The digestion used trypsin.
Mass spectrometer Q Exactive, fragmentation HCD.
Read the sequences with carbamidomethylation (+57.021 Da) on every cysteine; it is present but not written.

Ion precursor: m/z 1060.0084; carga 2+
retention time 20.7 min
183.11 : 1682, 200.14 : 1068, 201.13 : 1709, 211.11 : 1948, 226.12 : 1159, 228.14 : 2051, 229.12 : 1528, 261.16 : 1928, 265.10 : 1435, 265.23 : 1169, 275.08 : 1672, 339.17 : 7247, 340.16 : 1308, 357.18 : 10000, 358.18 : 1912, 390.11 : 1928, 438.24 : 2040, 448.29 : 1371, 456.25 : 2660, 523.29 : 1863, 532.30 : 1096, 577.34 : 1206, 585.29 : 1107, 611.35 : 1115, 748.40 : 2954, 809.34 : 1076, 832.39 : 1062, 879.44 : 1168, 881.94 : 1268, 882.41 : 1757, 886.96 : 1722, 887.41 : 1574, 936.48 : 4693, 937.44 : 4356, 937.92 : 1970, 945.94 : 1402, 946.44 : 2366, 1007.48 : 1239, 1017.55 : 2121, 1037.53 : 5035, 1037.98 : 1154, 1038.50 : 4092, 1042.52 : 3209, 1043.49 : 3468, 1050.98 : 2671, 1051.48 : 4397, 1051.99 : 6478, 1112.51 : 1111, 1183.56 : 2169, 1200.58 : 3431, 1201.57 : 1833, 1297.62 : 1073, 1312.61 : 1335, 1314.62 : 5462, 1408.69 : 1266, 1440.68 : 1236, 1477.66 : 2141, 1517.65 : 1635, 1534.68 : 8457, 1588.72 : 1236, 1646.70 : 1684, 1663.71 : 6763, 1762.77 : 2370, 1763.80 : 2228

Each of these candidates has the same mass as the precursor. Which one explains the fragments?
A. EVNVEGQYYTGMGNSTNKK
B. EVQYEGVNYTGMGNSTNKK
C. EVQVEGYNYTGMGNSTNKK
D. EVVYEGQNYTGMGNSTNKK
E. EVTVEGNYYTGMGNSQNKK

C, which is EVQVEGYNYTGMGNSTNKK. The number of matched b and y ions is 6 for A, 8 for B, 14 for C, 7 for D and 2 for E.

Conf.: 99%
Ions assigned:
200.14 → internal VQ-CO
201.13 → a2
211.11 → b2-H2O
228.14 → internal VQ
229.12 → b2
339.17 → b3-H2O
357.18 → b3
438.24 → b4-H2O
456.25 → b4
577.34 → y5
585.29 → b5
748.40 → y7
832.39 → y15++
879.44 → y8
937.44 → y17-NH3++
945.94 → y17++
946.44 → y17++ isotope
1037.53 → y10
1050.98 → prec-H2O++
1051.48 → prec-NH3++
1051.99 → prec-NH3++ isotope
1183.56 → y11-NH3
1200.58 → y11
1314.62 → y12
1477.66 → y13
1517.65 → y14-NH3
1534.68 → y14
1646.70 → y15-NH3
1663.71 → y15